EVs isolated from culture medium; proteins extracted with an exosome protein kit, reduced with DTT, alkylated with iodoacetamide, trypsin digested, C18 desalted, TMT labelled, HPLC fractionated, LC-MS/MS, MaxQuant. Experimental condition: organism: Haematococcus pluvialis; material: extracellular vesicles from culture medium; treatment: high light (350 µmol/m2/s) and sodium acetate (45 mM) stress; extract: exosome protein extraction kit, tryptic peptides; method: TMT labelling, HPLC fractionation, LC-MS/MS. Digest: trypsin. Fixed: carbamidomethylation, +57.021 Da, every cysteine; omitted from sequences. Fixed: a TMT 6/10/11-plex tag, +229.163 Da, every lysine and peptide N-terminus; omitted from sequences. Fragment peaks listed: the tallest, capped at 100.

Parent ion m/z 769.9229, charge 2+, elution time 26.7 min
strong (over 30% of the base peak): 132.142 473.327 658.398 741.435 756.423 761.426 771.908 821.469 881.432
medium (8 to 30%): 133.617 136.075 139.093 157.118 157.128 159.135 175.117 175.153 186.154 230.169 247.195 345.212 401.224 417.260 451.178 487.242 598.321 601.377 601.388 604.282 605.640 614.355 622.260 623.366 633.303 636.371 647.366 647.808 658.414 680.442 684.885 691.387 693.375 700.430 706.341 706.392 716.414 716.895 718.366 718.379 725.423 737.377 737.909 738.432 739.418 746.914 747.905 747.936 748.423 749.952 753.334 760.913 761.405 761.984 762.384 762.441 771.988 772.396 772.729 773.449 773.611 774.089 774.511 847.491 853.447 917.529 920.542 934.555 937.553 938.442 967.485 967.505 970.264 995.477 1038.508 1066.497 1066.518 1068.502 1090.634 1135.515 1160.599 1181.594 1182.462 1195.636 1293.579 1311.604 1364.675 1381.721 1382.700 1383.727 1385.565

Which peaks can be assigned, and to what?
- immonium Y, 136.075
- tag ion, 230.169
- a2, 417.260
- y2, 473.327
- y9(2+), 598.321
- y4, 601.388
- y5, 658.414
- b4, 718.379
- precursor-H2O(2+), 760.913
- precursor-NH3(2+), 761.405
- y6, 821.469
- a5, 853.447
- b5, 881.432
- y7-NH3, 917.529
- y7, 934.555
- b6, 938.442
- a7, 967.485
- b7, 995.477
- b8, 1066.518
- y9, 1195.636

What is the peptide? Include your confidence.
NTCLYGGAPK (near certain)